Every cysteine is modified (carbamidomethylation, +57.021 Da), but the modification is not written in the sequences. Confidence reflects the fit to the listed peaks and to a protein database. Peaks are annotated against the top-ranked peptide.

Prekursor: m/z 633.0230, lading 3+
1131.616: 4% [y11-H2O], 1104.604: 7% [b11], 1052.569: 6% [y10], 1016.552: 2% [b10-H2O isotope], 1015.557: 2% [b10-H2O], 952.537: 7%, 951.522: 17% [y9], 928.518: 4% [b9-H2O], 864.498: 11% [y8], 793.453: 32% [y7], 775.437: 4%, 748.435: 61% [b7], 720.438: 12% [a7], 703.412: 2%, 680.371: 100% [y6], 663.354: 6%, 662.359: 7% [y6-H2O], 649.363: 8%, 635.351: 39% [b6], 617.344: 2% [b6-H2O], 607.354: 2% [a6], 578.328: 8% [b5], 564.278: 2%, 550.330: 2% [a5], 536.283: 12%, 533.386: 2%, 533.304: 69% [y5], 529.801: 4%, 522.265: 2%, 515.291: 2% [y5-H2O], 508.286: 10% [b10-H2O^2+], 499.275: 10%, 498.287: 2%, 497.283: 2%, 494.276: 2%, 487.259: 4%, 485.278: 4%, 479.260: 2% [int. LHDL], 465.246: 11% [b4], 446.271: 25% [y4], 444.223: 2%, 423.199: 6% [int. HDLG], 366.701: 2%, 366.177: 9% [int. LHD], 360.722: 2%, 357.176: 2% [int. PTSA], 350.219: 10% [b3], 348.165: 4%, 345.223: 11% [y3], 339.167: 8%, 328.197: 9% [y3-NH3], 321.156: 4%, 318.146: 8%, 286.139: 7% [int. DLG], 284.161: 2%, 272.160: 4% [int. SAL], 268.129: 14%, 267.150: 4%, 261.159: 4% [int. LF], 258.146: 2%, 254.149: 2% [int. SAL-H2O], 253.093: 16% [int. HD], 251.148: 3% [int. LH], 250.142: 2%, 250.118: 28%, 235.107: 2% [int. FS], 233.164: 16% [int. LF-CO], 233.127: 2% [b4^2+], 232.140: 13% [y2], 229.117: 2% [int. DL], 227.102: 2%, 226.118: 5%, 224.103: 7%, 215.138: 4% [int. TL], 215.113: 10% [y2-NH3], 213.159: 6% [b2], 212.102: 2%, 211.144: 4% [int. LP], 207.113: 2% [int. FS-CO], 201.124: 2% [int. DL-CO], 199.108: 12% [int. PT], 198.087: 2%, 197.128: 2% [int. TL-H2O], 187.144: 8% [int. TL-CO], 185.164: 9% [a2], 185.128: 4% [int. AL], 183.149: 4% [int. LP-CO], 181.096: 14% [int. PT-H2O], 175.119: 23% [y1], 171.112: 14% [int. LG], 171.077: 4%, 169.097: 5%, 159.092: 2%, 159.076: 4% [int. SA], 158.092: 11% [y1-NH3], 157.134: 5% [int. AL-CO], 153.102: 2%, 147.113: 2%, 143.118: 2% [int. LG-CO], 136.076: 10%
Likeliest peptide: VLHDLGLPTSALFSTLGR (confidence 0.99)
Modified residues: none
Monoisotopic mass: 1896.0469 Da
Precursor mass error: +0.1 ppm
Intensity explained: 78%
Bond coverage: 16 of 17
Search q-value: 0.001
Measured neutral mass: 1896.047 Da
Residues the ladder does not order: V1-L2

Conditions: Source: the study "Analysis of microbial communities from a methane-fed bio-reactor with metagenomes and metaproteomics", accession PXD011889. Experimental condition: organism: bioreactor microbial community (Methylocystis, Pseudoxanthomonas, Meiothermus); treatment: methane with selenate as electron acceptor. Digestion was done with trypsin. Peptides were fragmented with HCD and the spectra were recorded on Q Exactive Plus.